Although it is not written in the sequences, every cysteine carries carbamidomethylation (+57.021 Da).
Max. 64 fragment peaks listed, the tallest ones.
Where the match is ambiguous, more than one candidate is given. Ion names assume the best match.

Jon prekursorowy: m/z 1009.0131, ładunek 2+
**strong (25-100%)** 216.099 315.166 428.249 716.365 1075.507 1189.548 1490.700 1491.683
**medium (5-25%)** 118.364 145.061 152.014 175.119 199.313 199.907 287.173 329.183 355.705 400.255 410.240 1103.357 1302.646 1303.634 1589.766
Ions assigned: 175.119 = y1, 716.365 = y6, 1075.507 = y9, 1189.548 = y10, 1302.646 = y11, 1490.700 = y13, 1589.766 = y14, 145.061 = b2, 216.099 = b3, 315.166 = b4, 428.249 = b5, 410.240 = b5-H2O, 287.173 = a4, 400.255 = a5
Likeliest peptide: SGAVLVGMLNPFDNENIAR
Confidence: confident
Runners-up: none found
Modifications: none
Monoisotopic mass: 2016.0099 Da
Precursor error: +0.9 ppm
Intensity explained: 82%
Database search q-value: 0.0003
Precursor neutral mass: 2016.012 Da
Order not shown by the fragments: S1-G2, G7-M8, P11-D13, N14-A18

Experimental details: Digestion enzyme: trypsin. Instrument for these spectra: Orbitrap Fusion. Fragments with a clear isotope pattern were recalculated as singly charged ions.